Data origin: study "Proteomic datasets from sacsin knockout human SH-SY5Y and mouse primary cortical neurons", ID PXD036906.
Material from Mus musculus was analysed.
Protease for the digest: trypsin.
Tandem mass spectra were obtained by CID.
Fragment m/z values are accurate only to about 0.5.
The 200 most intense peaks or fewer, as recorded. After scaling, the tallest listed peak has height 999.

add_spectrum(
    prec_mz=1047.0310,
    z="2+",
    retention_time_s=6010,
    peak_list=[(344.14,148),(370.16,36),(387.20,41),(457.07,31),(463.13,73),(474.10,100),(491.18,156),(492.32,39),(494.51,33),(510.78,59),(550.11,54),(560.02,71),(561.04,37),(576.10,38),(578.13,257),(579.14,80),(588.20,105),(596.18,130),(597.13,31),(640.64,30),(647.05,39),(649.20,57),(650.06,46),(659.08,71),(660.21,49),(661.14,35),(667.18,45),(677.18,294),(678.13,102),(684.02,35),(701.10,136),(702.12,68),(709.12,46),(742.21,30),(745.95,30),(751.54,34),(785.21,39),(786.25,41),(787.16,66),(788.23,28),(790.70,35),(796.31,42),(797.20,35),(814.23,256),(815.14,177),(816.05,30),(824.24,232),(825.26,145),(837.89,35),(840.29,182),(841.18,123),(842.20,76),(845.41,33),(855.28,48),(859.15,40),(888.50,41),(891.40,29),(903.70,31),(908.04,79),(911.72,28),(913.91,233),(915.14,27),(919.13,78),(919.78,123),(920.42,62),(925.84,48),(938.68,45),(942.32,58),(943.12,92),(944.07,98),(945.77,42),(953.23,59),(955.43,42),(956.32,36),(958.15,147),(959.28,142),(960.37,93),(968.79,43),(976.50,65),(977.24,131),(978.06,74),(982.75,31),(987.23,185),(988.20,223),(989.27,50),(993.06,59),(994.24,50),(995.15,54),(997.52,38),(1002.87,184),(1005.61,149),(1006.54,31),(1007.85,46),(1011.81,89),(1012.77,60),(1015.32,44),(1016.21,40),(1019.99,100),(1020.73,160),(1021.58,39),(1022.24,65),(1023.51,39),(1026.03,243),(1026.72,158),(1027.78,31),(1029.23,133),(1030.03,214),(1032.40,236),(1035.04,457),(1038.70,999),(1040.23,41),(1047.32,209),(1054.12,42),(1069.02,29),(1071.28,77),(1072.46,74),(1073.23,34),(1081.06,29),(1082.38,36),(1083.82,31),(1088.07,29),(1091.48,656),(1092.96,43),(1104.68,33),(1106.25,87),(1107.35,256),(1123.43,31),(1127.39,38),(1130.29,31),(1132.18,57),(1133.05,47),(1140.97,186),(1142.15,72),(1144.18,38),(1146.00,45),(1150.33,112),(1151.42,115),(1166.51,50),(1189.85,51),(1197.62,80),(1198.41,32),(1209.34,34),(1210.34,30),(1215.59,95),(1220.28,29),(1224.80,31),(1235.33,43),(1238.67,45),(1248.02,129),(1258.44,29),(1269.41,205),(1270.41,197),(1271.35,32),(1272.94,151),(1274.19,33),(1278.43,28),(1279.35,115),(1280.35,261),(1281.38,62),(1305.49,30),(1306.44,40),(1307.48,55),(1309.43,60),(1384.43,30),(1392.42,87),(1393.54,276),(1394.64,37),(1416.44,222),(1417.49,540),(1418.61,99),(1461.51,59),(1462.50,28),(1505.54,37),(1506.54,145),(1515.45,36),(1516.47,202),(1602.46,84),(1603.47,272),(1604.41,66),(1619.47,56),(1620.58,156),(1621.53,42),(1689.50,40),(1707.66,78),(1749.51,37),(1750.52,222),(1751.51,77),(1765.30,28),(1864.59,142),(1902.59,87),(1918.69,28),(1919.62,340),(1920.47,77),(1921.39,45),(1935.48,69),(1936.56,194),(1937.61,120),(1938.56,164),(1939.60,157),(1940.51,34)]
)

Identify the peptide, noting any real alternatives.
(+229.16)-NFSVFYYEILNSPDR
Assignment confidence: 99%

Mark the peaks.
b1 = 344.14 | y4-NH3 = 457.07 | a2 = 463.13 | y4 or b2-NH3 = 474.10 | b2 = 491.18 | b2 isotope = 492.32 | a3 = 550.11 | b3 = 578.13 | b3 isotope = 579.14 | y5 = 588.20 | a4 = 649.20 | b4 = 677.18 | b4 isotope = 678.13 | y6 = 701.10 | y6 isotope = 702.12 | y7 = 814.23 | b5 = 824.24 | b5 isotope = 825.26 | b6 = 987.23 | precursor-NH3^2+ = 1038.70 | y9 = 1106.25 | b7 = 1150.33 | y10 = 1269.41 | y10 isotope = 1270.41 | b8 = 1279.35 | b9 = 1392.42 | y11 = 1416.44 | b10 = 1505.54 | y13 = 1602.46 | b14 = 1918.69

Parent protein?
14-3-3 protein epsilon (Ywhae, P62259), residues 176 to 190.

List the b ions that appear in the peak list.
b1, b2, b3, b4, b5, b6, b7, b8, b9, b10 and b14.